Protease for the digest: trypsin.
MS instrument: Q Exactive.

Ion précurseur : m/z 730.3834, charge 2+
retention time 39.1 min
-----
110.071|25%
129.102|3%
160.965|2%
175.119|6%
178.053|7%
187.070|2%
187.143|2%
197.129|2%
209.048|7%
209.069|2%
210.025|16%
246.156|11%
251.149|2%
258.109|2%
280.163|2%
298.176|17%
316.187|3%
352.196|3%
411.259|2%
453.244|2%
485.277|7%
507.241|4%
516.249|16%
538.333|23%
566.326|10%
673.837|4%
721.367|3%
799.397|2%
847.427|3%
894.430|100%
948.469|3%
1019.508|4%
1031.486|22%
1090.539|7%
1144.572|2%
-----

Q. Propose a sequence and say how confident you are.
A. ITTLHPTSYAEAR
Match probability: 99%

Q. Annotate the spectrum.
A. 894.430 = y8 | 110.071 = imm. H | 538.333 = a5 | 1031.486 = y9 | 298.176 = b3-H2O | 516.249 = y9^2+ | 246.156 = y2 | 566.326 = b5 | 175.119 = y1 | 507.241 = y9-H2O^2+ | 673.837 = y12^2+ | 316.187 = b3 | 352.196 = int(TLH) | 721.367 = prec-H2O^2+ | 251.149 = int(LH) | 1144.572 = y10 | 411.259 = b4-H2O | 187.143 = a2 | 453.244 = int(TTLH) | 197.129 = b2-H2O

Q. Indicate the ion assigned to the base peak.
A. Identity of m/z 894.430: y8 - the last 8 residues (PTSYAEAR), charge 1+.

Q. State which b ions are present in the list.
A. b3 and b5.